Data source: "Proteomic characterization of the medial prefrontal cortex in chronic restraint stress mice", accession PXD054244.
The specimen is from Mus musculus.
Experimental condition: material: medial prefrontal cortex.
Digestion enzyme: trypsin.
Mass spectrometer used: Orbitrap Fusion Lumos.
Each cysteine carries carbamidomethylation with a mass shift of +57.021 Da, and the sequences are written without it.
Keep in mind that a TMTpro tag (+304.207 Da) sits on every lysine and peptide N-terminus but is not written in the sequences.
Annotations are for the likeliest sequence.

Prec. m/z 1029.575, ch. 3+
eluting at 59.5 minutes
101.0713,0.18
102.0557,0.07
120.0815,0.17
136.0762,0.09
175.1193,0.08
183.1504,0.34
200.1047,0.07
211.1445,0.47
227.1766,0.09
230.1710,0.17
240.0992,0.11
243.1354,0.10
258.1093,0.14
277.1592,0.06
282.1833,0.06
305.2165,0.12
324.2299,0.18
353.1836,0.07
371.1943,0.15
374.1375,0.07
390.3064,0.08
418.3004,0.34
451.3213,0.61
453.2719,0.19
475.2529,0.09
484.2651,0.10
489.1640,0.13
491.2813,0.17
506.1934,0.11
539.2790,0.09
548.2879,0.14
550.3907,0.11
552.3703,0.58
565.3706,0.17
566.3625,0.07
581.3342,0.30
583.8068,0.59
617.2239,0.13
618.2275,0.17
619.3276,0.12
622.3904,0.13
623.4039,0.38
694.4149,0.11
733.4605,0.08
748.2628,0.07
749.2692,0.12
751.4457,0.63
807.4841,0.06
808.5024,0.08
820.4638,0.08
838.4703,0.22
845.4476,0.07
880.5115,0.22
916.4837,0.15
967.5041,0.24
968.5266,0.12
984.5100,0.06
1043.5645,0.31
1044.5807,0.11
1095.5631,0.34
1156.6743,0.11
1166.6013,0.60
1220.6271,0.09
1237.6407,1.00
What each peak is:
451.3213 y1
552.3703 y2
623.4039 y3
880.5115 y5
1043.5645 y6
1156.6743 y7
820.4638 y11^2
418.3004 b1
565.3706 b2
622.3904 b3
751.4457 b4
838.4703 b5
967.5041 b6
1095.5631 b7
1166.6013 b8
1237.6407 b9
733.4605 y4-18
1220.6271 b9-17
390.3064 a1
183.1504 internal PL-28
200.1047 internal QA
211.1445 internal PL
227.1766 internal LI
240.0992 internal EQ-18
243.1354 internal IE
258.1093 internal EQ
282.1833 internal APL
324.2299 internal PLI
353.1836 internal IEQ-18
371.1943 internal IEQ
453.2719 internal PLIE
581.3342 internal PLIEQ
694.4149 internal PLIEQL
101.0713 imm Q
102.0557 imm E
120.0815 imm F
136.0762 imm Y
305.2165 tag ion
Top hit: IFGESEQAAPLIEQLIYEQATK
Reliability: 0.99
Elemental formula: C128[13C]14H226N28[15N]4O43
Bonds covered: 16 of 21
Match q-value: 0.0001